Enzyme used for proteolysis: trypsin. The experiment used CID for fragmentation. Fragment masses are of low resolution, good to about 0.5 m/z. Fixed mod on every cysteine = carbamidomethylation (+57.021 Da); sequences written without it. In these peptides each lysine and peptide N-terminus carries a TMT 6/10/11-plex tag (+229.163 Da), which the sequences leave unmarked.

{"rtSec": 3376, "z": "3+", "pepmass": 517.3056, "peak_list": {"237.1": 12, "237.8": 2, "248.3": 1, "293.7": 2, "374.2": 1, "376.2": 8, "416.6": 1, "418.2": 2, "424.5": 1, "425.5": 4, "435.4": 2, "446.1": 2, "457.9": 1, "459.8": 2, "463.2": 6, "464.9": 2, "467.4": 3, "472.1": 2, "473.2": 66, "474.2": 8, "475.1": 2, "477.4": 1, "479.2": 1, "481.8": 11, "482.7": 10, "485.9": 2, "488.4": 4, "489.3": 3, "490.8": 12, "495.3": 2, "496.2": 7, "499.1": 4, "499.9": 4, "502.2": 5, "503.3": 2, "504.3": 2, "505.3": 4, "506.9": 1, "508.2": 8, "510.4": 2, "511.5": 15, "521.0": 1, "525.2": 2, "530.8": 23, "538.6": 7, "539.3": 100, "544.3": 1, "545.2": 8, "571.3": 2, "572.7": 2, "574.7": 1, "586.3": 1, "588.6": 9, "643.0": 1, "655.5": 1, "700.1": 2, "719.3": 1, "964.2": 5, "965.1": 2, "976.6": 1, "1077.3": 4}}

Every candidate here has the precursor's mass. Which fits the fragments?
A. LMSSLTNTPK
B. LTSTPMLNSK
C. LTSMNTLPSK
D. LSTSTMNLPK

LSTSTMNLPK (D). Count the b and y ions that match: 9 for A, 4 for B, 3 for C and 11 for D.

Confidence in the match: very strong, 99%
Peak identities: 237.1 is y2++, 293.7 is y3++, 376.2 is y1, 473.2 is y2, 474.2 is y2 M+1, 511.5 is precursor-H2O+++, 530.8 is b8-H2O++ or b8-NH3++, 539.3 is b8++, 964.2 is b7, 965.1 is b7 M+1, 1077.3 is b8